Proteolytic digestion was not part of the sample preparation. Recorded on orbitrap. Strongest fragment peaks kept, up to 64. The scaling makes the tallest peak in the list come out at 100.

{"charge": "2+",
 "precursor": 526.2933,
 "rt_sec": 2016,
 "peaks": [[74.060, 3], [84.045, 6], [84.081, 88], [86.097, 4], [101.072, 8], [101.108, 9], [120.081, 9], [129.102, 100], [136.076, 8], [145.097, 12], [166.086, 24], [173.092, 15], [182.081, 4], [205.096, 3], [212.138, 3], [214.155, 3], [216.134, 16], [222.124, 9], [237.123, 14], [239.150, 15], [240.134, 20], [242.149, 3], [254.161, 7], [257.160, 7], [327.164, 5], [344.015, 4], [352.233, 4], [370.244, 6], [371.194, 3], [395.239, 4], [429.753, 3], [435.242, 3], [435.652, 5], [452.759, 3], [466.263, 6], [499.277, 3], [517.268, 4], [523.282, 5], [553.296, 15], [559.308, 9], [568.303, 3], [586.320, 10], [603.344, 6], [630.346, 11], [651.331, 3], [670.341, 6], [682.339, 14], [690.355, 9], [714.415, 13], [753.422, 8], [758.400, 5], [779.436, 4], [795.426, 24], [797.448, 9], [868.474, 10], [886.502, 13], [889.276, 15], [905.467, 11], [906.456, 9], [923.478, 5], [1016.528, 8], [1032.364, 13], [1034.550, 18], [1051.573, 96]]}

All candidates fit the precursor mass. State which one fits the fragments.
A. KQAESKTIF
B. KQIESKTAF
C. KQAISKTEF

The answer is KQIESKTAF, option B. Matched fragment ions of the b and y series: 5 for A, 12 for B and 5 for C.

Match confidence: 99%
Marked peaks: 1051.573: precursor; 84.081: Imm-K-NH3; 795.426: y7; 166.086: y1; 240.134: b2-NH3; 239.150: b2-H2O; 553.296: y5; 237.123: y2; 682.339: y6; 714.415: b6; 886.502: b8; 905.467: y8-H2O; 586.320: b5; 120.081: Imm-F; 906.456: y8-NH3; 101.108: a1; 797.448: b7-H2O; 101.072: Imm-Q; 257.160: b2; 370.244: b3; 84.045: Imm-E-H2O; 466.263: y4; 923.478: y8; 86.097: Imm-L/I; 352.233: b3-H2O; 568.303: b5-H2O; 74.060: Imm-T; 435.242: b8-NH3++; 371.194: int. QIE